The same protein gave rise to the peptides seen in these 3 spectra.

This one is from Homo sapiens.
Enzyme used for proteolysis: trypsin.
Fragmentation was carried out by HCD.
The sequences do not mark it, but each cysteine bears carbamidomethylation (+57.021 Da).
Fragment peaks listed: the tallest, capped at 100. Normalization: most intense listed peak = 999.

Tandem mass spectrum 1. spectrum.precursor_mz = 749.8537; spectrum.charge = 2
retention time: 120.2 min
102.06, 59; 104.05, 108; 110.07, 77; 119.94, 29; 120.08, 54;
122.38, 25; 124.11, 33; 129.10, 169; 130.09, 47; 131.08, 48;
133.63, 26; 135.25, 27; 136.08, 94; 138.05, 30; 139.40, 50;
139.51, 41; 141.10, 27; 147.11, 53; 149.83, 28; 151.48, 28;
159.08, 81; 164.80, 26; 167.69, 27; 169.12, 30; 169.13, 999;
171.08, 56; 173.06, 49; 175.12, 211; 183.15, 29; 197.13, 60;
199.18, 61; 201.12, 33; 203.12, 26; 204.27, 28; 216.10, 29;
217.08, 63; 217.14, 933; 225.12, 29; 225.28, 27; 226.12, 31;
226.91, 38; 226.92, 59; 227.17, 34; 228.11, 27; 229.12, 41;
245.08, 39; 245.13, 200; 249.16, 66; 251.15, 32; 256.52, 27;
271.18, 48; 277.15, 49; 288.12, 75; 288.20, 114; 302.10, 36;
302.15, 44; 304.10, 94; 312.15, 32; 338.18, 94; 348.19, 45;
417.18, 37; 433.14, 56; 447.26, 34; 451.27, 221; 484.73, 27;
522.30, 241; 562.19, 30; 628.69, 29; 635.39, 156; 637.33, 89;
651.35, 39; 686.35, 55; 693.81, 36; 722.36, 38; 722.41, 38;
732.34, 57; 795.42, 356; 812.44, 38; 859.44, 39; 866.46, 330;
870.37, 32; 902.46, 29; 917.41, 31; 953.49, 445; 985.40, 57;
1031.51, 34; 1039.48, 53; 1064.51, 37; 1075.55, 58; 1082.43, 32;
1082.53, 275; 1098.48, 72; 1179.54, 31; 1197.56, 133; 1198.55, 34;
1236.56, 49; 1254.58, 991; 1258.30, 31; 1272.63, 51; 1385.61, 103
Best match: LMGDESACIAYIR (almost certain, 99%)
Matched peaks: E immonium (102.06); M immonium (104.05); int. SA-CO (131.08); Y immonium (136.08); int. SA (159.08); int. GD (173.06); y1 (175.12); int. ES (217.08); a2 (217.14); int. DE (245.08); b2 (245.13); int. YI-CO (249.16); y2-NH3 (271.18); int. YI (277.15); int. ESA (288.12); y2 (288.20); int. GDE (302.10); b3 (302.15); int. MGD (304.10); int. IAY (348.19); b4 (417.18); int. MGDE (433.14); y3 (451.27); y4 (522.30); y5 (635.39); y6 (795.42); y7 (866.46); y8 (953.49); y9-H2O (1064.51); y9 (1082.53); y10-H2O (1179.54); y10 (1197.56); y11-H2O (1236.56); y11 (1254.58); y12 (1385.61)

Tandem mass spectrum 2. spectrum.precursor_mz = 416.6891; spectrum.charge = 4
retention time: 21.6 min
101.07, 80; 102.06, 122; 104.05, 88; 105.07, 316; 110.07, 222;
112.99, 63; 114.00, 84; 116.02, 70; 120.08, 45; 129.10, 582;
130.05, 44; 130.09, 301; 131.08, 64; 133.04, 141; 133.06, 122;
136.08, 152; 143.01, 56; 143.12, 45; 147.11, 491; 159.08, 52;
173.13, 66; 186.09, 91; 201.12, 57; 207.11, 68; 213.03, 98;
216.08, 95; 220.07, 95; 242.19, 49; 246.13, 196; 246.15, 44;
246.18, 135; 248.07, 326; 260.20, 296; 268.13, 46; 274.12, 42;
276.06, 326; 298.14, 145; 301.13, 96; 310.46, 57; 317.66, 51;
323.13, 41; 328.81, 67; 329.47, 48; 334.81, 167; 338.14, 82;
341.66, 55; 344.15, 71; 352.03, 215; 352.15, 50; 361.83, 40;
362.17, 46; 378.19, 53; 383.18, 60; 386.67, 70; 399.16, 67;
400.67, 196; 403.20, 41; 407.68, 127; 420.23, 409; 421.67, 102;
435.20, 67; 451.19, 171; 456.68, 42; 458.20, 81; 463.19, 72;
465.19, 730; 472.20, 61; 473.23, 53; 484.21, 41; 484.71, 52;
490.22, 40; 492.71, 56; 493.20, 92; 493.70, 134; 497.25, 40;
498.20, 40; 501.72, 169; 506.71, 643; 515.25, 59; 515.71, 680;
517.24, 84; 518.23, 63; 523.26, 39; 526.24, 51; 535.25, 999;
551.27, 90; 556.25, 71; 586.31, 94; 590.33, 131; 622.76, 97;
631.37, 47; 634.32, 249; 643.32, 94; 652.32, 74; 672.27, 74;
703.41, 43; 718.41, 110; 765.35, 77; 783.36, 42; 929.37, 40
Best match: SCMHRQETVDCLK (almost certain, 99%)
Matched peaks: Q immonium (101.07); E immonium (102.06); M immonium (104.05); H immonium (110.07); y1-H2O (129.10); y1-NH3 (130.09); C(cam) immonium (133.04); y1 (147.11); int. TV-CO (173.13); int. TV (201.12); a2 (220.07); y2-H2O (242.19); int. CL-CO (246.13); b2 (248.07); y2 (260.20); y4^2+ (268.13); int. CL (274.12); int. DC (276.06); b7^3+ (310.46); b8^3+ (344.15); b6^2+ (400.67); y3-NH3 (403.20); y3 (420.23); b7-NH3^2+ (456.68); b7^2+ (465.19); b8-H2O^2+ (506.71); int. RQET (515.25); b8^2+ (515.71); y4-H2O (517.24); y12^3+ (526.24); y4 (535.25); int. HRQE (551.27); b10^2+ (622.76); y5 (634.32); y10^2+ (643.32); b5 (672.27); b7 (929.37)

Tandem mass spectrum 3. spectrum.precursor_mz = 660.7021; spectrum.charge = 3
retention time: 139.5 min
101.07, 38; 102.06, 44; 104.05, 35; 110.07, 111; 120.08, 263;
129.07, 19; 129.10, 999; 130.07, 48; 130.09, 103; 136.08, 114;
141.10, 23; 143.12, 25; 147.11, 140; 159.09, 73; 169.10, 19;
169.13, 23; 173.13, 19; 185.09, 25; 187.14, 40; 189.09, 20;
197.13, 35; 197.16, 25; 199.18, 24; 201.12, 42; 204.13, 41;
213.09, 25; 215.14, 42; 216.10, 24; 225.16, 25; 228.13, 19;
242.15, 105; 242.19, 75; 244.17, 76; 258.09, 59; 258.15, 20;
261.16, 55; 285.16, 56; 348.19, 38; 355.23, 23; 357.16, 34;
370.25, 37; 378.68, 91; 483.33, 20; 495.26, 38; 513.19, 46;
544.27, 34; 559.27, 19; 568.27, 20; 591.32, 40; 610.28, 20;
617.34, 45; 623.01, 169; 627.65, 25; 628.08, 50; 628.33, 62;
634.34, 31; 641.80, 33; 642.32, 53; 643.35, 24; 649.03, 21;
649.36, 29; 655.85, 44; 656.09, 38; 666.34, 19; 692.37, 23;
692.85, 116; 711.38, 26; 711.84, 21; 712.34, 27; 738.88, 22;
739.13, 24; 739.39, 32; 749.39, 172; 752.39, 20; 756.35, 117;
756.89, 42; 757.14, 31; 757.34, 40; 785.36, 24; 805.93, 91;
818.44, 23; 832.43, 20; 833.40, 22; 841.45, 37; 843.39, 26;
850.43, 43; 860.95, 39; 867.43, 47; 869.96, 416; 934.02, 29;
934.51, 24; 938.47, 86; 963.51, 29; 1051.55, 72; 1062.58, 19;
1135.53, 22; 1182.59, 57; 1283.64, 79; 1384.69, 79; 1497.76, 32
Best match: LKGAILTTMLATRN(deam)FSGGK (almost certain, 99%)
Matched peaks: M immonium (104.05); F immonium (120.08); y1-H2O (129.10); y1-NH3 (130.09); b3-H2O^2+ (141.10); y1 (147.11); y2 (204.13); b2-NH3 (225.16); int. GAI (242.15); b2 (242.19); y3 (261.16); y4 (348.19); int. GAIL (355.23); b4 (370.25); b5 (483.33); y5 (495.26); y6 (610.28); y18^3+ (623.01); y12^2+ (642.32); y13^2+ (692.85); y14^2+ (749.39); y15^2+ (805.93); y16^2+ (841.45); y17-H2O^2+ (860.95); y8 (867.43); y17^2+ (869.96); y9 (938.47); y10 (1051.55); y11 (1182.59); y12 (1283.64); y13 (1384.69); y14 (1497.76)

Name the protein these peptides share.
Calcium/calmodulin-dependent protein kinase type II subunit alpha (CAMK2A, Q9UQM7).

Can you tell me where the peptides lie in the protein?
SCMHRQETVDCLK (279-291), LKGAILTTMLATRNFSGGK (299-317), LMGDESACIAYIR (421-433).

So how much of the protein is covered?
9% coverage, from 45 of 478 residues.